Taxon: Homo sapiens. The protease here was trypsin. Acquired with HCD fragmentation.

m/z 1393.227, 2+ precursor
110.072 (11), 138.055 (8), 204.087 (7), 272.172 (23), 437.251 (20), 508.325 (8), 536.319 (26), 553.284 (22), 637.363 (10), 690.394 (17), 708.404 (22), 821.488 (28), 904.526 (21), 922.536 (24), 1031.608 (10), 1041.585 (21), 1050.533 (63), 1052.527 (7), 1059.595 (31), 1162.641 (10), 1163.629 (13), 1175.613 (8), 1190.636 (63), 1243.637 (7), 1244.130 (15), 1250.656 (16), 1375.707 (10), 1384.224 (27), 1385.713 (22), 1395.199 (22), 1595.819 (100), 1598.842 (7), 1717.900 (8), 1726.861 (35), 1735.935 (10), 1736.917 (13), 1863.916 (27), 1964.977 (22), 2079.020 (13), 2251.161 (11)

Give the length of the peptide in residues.
Peptide length = 26 residues.

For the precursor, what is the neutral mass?
The value is 2784.439 Da, the product of (m/z − 1.00728) and 2.

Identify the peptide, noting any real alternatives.
1. LSVHVTALTHMPTFSIPGTLESGHPR [0.99]

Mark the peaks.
[(110.07, "immonium H"), (272.17, "y2"), (437.25, "b4"), (508.33, "a5"), (536.32, "b5"), (553.28, "y5"), (637.36, "b6"), (690.39, "b7-H2O"), (708.40, "b7"), (821.49, "b8"), (904.53, "b9-H2O"), (922.54, "b9"), (1041.59, "b10-H2O"), (1050.53, "y10"), (1059.60, "b10"), (1162.64, "a11"), (1190.64, "b11"), (1243.64, "y23++"), (1244.13, "y23++ isotope"), (1250.66, "y12"), (1384.22, "p-H2O++"), (1595.82, "y15"), (1717.90, "b16-H2O"), (1726.86, "y16"), (1735.94, "b16"), (1863.92, "y17"), (1964.98, "y18")]

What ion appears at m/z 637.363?
For m/z 637.363, the assignment is b6: the first 6 residues (LSVHVT), charge 1+.

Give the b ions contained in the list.
b4, b5, b6, b7, b8, b9, b10, b11 and b16.

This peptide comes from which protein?
Sialic acid-binding Ig-like lectin 12 (SIGLEC12, Q96PQ1), residues 264 to 289.

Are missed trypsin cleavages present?
It has none.